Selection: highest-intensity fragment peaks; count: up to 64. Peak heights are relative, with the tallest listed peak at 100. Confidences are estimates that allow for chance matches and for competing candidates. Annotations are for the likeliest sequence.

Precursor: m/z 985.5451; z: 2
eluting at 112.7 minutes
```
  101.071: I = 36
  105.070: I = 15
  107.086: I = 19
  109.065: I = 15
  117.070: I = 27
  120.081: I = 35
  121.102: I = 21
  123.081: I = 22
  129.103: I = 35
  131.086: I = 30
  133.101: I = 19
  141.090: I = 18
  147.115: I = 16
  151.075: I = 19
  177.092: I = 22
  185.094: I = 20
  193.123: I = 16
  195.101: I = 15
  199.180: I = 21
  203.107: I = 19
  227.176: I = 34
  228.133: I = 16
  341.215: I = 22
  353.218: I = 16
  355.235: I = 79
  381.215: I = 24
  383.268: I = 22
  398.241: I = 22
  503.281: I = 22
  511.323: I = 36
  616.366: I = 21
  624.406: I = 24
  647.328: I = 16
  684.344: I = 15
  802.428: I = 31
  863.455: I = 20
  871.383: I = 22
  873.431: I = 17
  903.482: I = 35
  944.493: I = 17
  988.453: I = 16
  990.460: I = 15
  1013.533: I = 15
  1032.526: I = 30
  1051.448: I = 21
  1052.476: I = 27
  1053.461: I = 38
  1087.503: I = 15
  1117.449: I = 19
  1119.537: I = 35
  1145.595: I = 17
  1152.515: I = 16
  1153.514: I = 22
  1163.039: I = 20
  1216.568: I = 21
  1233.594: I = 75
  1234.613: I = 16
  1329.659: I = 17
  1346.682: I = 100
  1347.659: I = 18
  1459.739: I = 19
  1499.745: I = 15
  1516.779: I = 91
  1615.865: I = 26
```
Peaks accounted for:
101.071,Q immonium
129.103,y1-H2O
147.115,y1
199.180,a2
227.176,b2
228.133,internal QV
341.215,internal LQV
355.235,b3
383.268,internal VGII
398.241,internal LQVG
503.281,y4
511.323,b5
616.366,y5
624.406,b6
802.428,y7
863.455,y16-H2O(2+)
903.482,y8
1032.526,y9
1119.537,y10
1216.568,y11-NH3
1233.594,y11
1329.659,y12-NH3
1346.682,y12
1459.739,y13
1499.745,y14-NH3
1516.779,y14
1615.865,y15
Likeliest peptide: ILQVGIINSETGEIEQVK
Confidence in the match: 0.99
Modifications: none; Elemental formula: C86H148N22O30; Error: +1.3 ppm; Cleavages seen: 13 of 17; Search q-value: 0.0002; From protein: Phosphatidylserine decarboxylase proenzyme 1, mitochondrial (PSD1, P39006); Location: 213-230; Organism: Saccharomyces cerevisiae; Precursor neutral mass: 1969.076 Da; Residues the ladder does not order: G12-E13, E15-V17

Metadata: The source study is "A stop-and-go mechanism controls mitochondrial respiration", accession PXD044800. organism=Saccharomyces cerevisiae. The sample: material: mitochondria. Protein cleavage by trypsin. Instrument | Orbitrap Exploris 480.